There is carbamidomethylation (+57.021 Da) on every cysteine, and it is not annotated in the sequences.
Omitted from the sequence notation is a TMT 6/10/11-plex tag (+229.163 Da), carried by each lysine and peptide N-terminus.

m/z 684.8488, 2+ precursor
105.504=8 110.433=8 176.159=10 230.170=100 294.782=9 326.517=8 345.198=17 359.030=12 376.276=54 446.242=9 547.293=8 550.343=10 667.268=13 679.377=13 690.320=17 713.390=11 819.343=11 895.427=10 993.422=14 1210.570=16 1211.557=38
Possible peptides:
* DETDESSK 98%
Modifications: only the fixed ones | Molecular formula: C50[13C]8H95N11[15N]2O24 | Mass error: +0.6 ppm | Intensity explained: 64% | Protein match: tRNA (guanine(6)-N(2))-methyltransferase THUMP3 (THUMPD3, Q9BV44) | Location: 210-217 | Protein's organism: Homo sapiens | Measured neutral mass: 1367.683 Da | Order not shown by the fragments: E2-D4
Annotation:
105.504=8[n/a] 110.433=8[n/a] 176.159=10[n/a] 230.170=100[whole tag] 294.782=9[n/a] 326.517=8[n/a] 345.198=17[b1] 359.030=12[n/a] 376.276=54[y1] 446.242=9[a2] 547.293=8[a3] 550.343=10[y3] 667.268=13[n/a] 679.377=13[y4] 690.320=17[b4] 713.390=11[n/a] 819.343=11[b5] 895.427=10[n/a] 993.422=14[b7] 1210.570=16[n/a] 1211.557=38[n/a]

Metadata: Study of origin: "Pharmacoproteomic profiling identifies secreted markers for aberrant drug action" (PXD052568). The sample was obtained from Homo sapiens. The sample: strain: HepaRG. Proteolysis was carried out with trypsin.